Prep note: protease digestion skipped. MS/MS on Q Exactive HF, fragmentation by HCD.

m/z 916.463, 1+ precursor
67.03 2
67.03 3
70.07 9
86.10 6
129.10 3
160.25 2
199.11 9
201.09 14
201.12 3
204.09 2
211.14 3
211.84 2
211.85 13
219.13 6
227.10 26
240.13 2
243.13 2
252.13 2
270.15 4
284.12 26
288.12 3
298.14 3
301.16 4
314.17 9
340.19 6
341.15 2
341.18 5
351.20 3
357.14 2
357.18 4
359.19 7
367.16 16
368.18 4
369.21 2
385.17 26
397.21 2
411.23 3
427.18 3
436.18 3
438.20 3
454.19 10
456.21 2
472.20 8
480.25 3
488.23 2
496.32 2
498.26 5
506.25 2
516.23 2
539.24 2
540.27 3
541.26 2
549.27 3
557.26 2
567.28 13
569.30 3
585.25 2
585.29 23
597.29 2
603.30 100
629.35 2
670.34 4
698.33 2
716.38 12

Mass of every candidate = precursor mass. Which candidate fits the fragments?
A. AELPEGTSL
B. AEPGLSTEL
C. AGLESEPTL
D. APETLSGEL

The peptide is AELPEGTSL (A).

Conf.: 0.99
Fragment annotation:
603.30	y6
284.12	internal PEG
385.17	internal PEGT
227.10	internal PE
585.29	y6-H2O
201.09	b2
716.38	y7
199.11	internal PE-CO
314.17	b3
70.07	imm(P)
472.20	internal PEGTS
359.19	y4-H2O
340.19	internal ELP
219.13	y2
86.10	imm(L/I)
411.23	b4
569.30	a6
288.12	internal EGT
211.14	internal LP
201.12	y2-H2O
540.27	b5
397.21	internal LPEG
488.23	y5-H2O
597.29	b6
243.13	internal EL
506.25	y5